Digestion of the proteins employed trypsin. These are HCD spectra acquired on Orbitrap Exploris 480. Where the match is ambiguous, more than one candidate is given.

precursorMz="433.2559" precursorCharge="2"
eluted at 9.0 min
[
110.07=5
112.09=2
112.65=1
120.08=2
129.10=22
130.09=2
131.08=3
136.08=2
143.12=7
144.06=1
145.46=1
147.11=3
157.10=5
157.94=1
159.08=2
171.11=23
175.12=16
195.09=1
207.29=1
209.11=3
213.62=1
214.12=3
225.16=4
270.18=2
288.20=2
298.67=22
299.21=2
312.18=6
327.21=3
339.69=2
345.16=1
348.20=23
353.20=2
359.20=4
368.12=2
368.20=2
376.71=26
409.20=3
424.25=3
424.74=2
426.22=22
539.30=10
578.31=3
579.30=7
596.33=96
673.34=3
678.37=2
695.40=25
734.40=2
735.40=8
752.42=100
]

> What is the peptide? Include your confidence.
1) IGVGINHR (prob. 99%)

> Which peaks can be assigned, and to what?
* 110.07 = H immonium
* 112.09 = R-NH3 immonium
* 129.10 = int GV-CO
* 143.12 = a2
* 157.10 = int GV
* 171.11 = b2
* 175.12 = y1
* 214.12 = int GVG
* 270.18 = b3
* 298.67 = y5^2+
* 299.21 = a4
* 312.18 = y2
* 327.21 = b4
* 339.69 = y6-NH3^2+
* 348.20 = y6^2+
* 368.20 = y7-NH3^2+
* 376.71 = y7^2+
* 409.20 = y3-NH3
* 424.25 = p-H2O^2+
* 424.74 = p-NH3^2+
* 426.22 = y3
* 539.30 = y4
* 579.30 = y5-NH3
* 596.33 = y5
* 678.37 = y6-NH3
* 695.40 = y6
* 735.40 = y7-NH3
* 752.42 = y7

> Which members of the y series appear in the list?
y1, y2, y3, y4, y5, y6 and y7.